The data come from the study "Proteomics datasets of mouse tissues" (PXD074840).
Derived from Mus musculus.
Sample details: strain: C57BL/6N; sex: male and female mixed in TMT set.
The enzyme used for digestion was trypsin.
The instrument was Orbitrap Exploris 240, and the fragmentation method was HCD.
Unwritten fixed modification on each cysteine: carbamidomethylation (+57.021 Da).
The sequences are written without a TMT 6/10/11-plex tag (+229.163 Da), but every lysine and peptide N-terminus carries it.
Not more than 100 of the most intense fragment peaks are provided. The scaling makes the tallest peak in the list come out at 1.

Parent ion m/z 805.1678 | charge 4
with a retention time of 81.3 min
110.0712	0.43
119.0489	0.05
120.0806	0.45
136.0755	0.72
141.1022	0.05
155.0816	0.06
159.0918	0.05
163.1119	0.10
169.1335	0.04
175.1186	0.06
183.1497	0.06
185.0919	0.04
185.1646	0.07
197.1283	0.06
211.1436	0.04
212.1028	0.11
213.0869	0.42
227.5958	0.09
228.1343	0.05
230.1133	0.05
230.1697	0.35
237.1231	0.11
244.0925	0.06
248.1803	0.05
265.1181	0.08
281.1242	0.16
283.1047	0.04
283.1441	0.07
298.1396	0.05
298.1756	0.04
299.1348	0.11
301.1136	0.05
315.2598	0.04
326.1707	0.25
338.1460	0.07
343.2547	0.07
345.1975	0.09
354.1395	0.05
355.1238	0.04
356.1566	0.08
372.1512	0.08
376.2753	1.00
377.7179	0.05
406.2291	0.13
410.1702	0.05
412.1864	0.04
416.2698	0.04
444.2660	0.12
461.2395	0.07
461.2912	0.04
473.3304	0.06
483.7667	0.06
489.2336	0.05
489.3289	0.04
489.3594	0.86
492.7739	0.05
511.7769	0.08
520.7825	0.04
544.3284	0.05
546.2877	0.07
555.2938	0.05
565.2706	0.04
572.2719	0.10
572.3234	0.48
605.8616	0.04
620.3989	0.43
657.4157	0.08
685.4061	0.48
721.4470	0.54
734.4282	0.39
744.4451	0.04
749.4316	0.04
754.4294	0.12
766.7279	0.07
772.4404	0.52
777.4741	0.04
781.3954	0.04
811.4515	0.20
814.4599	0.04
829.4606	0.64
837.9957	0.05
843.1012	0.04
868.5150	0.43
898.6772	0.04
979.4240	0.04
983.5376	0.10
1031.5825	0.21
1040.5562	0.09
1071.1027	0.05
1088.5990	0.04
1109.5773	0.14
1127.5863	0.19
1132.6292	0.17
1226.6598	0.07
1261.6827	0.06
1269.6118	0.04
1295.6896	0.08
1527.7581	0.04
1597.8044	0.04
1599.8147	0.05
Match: DVQLSGPGGSVQDGAPDLYTYFTMLK
Estimated probability: 0.99
Could also be: none
Mods: only the fixed ones
Elemental formula: C139[13C]8H227N31[15N]2O45S
Precursor error: +0.1 ppm
Explained intensity: 73%
Bonds covered: 19 of 25
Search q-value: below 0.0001
Protein match: Thyroid hormone-inducible hepatic protein (Thrsp, Q62264)
Protein positions: 39-64
Taxon: Mus musculus
Measured neutral mass: 3216.642 Da
Order not fixed by the main ion series: P7-G8, Q12-A15, P16-L18
Peaks accounted for: Imm-F = 120.0806 | Imm-Y = 136.0755 | int. GP = 155.0816 | int. PD-CO = 185.0919 | int. GPG = 212.1028 | int. PD = 213.0869 | int. VQ = 228.1343 | whole tag = 230.1697 | int. YT-CO = 237.1231 | int. QD = 244.0925 | int. YT = 265.1181 | int. SGPG = 299.1348 | int. QDG = 301.1136 | int. PDL = 326.1707 | b1+ = 345.1975 | int. QDGA = 372.1512 | y1+ = 376.2753 | int. TYF = 412.1864 | a2+ = 416.2698 | b2+ = 444.2660 | int. PDLY = 489.2336 | y2+ = 489.3594 | a3+ = 544.3284 | b3-NH3+ = 555.2938 | b3+ = 572.3234 | y3+ = 620.3989 | a4+ = 657.4157 | b4+ = 685.4061 | y4+ = 721.4470 | a5+ = 744.4451 | b5-H2O+ = 754.4294 | b5+ = 772.4404 | b6-H2O+ = 811.4515 | b6+ = 829.4606 | y5+ = 868.5150 | b8+ = 983.5376 | y6+ = 1031.5825 | b9+ = 1040.5562 | b10-H2O+ = 1109.5773 | b10+ = 1127.5863 | y7+ = 1132.6292 | b11+ = 1226.6598 | y8+ = 1295.6896 | b15+ = 1597.8044